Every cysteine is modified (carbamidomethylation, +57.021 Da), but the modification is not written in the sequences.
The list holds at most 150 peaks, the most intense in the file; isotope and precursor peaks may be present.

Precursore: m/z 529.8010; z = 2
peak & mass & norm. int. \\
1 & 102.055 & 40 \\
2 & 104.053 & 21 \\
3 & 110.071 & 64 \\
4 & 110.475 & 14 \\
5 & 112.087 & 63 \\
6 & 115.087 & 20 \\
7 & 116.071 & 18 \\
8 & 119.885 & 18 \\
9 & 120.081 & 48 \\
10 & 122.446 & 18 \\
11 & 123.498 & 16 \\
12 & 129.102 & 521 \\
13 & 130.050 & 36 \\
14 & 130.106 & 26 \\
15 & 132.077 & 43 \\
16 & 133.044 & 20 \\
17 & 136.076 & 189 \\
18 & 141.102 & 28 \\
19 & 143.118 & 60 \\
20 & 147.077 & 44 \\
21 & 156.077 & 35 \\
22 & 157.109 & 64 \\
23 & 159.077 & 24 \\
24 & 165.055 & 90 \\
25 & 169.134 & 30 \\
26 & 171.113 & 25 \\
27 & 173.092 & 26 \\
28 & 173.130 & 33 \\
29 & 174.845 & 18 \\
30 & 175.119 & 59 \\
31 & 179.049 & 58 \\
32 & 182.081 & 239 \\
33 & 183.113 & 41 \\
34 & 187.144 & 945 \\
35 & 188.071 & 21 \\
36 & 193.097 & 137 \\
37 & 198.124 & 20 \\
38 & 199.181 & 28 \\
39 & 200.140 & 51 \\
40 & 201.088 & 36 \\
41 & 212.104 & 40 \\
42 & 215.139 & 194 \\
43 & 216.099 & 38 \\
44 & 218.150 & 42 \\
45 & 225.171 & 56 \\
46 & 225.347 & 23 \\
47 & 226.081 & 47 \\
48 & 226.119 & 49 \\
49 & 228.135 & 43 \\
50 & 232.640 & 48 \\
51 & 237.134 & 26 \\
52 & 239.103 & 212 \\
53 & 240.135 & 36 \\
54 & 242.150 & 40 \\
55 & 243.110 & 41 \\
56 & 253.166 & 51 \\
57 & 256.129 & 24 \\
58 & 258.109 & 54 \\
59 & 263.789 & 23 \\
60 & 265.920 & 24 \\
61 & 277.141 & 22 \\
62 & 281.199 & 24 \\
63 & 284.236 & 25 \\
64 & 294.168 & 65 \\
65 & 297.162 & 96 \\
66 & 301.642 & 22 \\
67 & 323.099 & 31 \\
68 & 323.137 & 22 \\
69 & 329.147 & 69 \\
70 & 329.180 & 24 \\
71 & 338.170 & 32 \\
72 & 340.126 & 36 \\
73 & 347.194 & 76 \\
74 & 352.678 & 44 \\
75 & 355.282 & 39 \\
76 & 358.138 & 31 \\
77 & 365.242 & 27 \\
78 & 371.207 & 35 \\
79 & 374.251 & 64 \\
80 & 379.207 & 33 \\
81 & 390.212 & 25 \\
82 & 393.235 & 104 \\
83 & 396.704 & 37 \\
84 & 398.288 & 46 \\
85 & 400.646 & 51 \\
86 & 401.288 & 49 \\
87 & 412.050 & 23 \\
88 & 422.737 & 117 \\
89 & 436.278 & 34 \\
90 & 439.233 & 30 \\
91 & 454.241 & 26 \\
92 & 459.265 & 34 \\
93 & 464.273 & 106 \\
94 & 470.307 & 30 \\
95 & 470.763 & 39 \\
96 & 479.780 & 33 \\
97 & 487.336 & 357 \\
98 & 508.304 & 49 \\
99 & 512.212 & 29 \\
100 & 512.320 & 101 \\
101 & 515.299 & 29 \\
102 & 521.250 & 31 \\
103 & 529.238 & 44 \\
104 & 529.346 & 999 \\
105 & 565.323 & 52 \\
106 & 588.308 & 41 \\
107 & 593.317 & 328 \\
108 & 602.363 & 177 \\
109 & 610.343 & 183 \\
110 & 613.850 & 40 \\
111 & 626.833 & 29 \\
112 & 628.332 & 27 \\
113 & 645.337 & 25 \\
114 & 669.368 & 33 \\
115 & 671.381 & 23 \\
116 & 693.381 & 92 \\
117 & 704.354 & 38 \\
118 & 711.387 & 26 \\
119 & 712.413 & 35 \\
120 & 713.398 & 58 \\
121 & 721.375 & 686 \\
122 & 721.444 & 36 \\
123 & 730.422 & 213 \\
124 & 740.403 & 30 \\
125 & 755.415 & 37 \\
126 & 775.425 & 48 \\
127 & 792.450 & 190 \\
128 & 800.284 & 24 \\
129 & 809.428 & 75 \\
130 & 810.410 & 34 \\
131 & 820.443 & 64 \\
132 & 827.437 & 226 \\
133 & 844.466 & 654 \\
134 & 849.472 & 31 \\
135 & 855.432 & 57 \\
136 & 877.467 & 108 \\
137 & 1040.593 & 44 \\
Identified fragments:
ion	m/z
y2 +KA	218.150
y3 +R	374.251
y4 +I	487.336
y5 +D	602.363
y6 +Q	730.422
y7 +N	844.466
y7++	422.737
b2 +TL	215.139
b3 +N	329.180
y2-H2O	200.140
y4-NH3	470.307
y6-H2O	712.413
y6-NH3	713.398
y7-NH3	827.437
y8-NH3++	470.763
b4-H2O	439.233
a2	187.144
int(NQD)	358.138
int(IRK)	398.288
imm. R-NH3	112.087
Best candidate: TLNQDIRKA, confident
Modifications: none | Elemental formula: C44H79N15O15 | Mass error: -0.5 ppm | Protein match: HORMA domain-containing protein (him-3, G5EBG0) | Specificity: one end was not made by the enzyme | Stretches of unproven order: T1-L2, K8-A9

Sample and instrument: This sample is of Caenorhabditis elegans origin. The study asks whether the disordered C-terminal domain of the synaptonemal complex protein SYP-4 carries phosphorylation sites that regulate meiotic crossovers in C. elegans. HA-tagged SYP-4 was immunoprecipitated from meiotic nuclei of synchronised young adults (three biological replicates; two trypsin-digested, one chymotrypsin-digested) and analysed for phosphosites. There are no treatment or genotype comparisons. The protease here was chymotrypsin.